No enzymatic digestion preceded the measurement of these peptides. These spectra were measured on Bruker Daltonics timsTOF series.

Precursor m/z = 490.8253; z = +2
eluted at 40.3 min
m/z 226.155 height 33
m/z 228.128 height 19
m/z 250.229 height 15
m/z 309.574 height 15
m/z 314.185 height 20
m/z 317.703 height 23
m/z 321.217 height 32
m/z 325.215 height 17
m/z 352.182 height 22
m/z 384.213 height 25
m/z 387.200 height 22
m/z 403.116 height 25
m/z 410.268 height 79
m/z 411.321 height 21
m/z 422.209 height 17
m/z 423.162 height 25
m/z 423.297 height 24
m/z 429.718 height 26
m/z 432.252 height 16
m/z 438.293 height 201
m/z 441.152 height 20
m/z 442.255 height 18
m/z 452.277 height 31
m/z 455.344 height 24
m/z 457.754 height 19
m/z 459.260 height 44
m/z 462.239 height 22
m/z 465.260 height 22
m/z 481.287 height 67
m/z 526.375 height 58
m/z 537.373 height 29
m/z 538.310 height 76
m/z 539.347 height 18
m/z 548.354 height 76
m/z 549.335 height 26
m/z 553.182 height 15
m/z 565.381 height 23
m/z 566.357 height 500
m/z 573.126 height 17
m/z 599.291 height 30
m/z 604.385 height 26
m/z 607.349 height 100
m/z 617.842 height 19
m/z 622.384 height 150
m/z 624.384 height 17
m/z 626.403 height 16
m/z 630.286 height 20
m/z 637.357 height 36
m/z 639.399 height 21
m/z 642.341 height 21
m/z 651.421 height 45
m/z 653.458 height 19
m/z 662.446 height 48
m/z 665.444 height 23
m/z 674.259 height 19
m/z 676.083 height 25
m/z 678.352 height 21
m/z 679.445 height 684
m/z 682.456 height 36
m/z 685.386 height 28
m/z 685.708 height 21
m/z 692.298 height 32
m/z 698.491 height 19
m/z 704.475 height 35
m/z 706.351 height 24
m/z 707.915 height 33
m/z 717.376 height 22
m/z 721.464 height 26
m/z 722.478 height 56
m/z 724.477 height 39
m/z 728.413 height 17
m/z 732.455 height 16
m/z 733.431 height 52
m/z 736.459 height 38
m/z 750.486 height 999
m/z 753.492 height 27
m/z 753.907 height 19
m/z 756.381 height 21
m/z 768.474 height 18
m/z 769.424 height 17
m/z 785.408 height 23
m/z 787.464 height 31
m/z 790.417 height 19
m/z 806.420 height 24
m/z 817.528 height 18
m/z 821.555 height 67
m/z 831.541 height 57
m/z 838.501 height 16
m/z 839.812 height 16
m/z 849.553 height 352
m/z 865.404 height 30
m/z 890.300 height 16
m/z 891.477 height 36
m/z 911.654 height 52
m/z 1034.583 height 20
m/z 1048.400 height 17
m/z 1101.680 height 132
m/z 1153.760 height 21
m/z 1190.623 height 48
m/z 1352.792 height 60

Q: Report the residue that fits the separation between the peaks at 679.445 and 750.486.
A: Between the peaks lies a gap of 71.041, matching alanine (A), for which the residue mass is 71.037.

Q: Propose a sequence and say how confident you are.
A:
  KPIVQIAVI, 99%

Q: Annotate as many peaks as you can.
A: b(2) (226.155), b(3)-H2O (321.217), b(4) (438.293), b(5)-H2O (548.354), b(5)-NH3 (549.335), b(5) (566.357), internal PIVQIA (622.384), b(6) (679.445), a(7) (722.478), b(7)-H2O (732.455), b(7) (750.486), a(8) (821.555), b(8)-H2O (831.541), b(8) (849.553)